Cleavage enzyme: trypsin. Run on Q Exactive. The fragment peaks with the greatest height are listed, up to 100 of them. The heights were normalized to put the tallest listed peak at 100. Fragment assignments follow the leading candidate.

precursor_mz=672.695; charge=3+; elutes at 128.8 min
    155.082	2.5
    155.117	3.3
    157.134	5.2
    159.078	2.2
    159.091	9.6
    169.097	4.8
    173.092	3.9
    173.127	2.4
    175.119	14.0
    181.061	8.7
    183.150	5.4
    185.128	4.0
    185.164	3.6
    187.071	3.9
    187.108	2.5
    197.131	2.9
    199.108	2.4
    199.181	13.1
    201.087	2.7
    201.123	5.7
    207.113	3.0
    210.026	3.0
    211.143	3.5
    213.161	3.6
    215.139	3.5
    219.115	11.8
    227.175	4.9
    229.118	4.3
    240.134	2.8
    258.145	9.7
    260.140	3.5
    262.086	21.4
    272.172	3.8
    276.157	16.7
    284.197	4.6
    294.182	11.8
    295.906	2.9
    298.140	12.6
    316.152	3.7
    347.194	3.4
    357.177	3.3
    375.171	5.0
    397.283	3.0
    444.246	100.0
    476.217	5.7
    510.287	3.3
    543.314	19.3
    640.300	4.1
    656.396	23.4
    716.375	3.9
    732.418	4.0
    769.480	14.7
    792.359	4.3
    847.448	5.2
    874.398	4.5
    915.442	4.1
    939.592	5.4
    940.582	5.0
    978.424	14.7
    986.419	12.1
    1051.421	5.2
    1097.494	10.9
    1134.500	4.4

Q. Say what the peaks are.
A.
276.157,y2 +EK
347.194,y3 +A
444.246,y4 +P
543.314,y5 +V
656.396,y6 +L
769.480,y7 +L
939.592,y9 +GL
262.086,b2 +NM(+15.99)
375.171,b3 +I
476.217,b4 +T
792.359,b8
978.424,b10 +AD
1134.500,b12 +VG
258.145,y2-H2O
155.082,int AT-H2O
159.078,int TG
169.097,int PA
173.092,int AT
185.164,int LV-CO
187.071,int AD
197.131,int VP
199.181,int LL-CO
201.087,int AE
213.161,int LV
215.139,int IT
227.175,int LL
284.197,int GLL
298.140,int PAE
397.283,int GLLL

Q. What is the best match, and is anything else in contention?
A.
* NM(+15.99)ITGSATADVGLLLVPAEK (confidence 0.99)